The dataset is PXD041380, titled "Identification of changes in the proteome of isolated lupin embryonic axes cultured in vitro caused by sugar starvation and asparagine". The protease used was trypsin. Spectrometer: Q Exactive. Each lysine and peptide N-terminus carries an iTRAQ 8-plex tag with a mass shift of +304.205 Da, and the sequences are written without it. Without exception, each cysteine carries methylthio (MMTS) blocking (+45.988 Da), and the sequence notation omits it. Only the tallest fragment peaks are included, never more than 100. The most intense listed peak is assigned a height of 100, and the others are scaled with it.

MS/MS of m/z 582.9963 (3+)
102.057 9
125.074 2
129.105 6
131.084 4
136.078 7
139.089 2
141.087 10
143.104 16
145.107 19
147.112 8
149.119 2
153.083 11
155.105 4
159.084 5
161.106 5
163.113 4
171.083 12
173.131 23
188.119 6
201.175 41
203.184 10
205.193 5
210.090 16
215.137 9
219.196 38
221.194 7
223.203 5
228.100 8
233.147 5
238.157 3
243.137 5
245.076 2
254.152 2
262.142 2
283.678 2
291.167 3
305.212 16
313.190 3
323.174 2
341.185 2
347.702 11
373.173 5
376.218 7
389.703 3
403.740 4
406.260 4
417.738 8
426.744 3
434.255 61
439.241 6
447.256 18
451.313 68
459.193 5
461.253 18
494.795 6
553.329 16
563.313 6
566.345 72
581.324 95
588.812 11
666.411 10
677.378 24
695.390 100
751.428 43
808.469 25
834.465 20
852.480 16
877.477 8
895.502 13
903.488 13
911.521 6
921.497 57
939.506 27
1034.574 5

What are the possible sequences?
1. EFLGTSIEDK - 0.99

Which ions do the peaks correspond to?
{"245.076": "internal ED", "283.678": "y2^2", "305.212": "tag ion", "406.260": "a1", "434.255": "b1", "451.313": "y1", "553.329": "a2", "563.313": "b2-H2O", "566.345": "y2", "581.324": "b2", "666.411": "a3", "677.378": "y3-H2O", "695.390": "y3", "751.428": "b4", "808.469": "y4", "834.465": "b5-H2O", "852.480": "b5", "895.502": "y5", "921.497": "b6-H2O", "939.506": "b6", "1034.574": "b7-H2O"}

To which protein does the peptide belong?
Aminopeptidase (Lalb_Chr23g0267911, A0A6A5M0M8, Lupinus albus), residues 517 to 526 (not unique: other genes encoding it, 1).

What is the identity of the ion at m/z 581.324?
What appears at m/z 581.324 is b2, namely the first 2 residues (EF), charge 1+.

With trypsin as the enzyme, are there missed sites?
No, none.